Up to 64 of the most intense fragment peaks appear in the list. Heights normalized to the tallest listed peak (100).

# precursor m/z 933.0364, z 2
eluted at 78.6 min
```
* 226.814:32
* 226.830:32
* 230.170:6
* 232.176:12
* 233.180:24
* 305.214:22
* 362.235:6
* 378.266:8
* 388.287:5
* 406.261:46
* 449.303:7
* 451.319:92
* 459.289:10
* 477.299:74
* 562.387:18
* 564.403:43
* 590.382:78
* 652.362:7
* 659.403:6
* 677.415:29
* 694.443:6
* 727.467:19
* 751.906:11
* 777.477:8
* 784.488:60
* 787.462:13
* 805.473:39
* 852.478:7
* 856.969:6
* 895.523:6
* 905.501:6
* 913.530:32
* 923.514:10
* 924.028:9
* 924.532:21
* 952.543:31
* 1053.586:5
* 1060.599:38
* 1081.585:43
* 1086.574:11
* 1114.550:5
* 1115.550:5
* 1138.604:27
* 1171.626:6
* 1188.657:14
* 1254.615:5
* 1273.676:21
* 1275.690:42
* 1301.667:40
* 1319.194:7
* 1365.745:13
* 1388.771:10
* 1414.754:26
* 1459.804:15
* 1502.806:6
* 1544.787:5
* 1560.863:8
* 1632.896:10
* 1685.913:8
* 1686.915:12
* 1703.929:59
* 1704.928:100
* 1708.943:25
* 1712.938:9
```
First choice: [TMTpro]-TAISQFEGYIK[TMTpro]
Chance of being right: 99%
PTMs: a TMTpro tag on the N-terminus and a TMTpro tag on K11
Calculated monoisotopic mass: 1864.0591 Da
Mass error: -0.5 ppm
Matched intensity: 66%
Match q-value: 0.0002
Observed mass: 1864.058 Da
Stretches of unproven order: none
Peak assignments: 451.319 = y1; 564.403 = y2; 727.467 = y3; 784.488 = y4; 913.530 = y5; 1060.599 = y6; 1188.657 = y7; 1275.690 = y8; 1388.771 = y9; 1459.804 = y10; 406.261 = b1; 477.299 = b2; 590.382 = b3; 677.415 = b4; 805.473 = b5; 952.543 = b6; 1081.585 = b7; 1138.604 = b8; 1301.667 = b9; 1414.754 = b10; 895.523 = y5-H2O; 1171.626 = y7-NH3; 459.289 = b2-H2O; 659.403 = b4-H2O; 787.462 = b5-H2O; 378.266 = a1; 449.303 = a2; 562.387 = a3; 777.477 = a5; 1053.586 = a7; 1273.676 = a9; 924.028 = p-H2O++; 305.214 = tag ion
Apparently also in the isolation window: [TMTpro]-FEAISAYPIHGMEEAAGIK[TMTpro]R/3 at m/z 933.51, with 652.362 = b3; 852.478 = b5; 923.514 = b6; 1086.574 = b7; 1365.745 = y10; 1502.806 = y11; 1712.938 = y13

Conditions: Proteins were digested with trypsin. The instrument in this experiment was Orbitrap Fusion Lumos.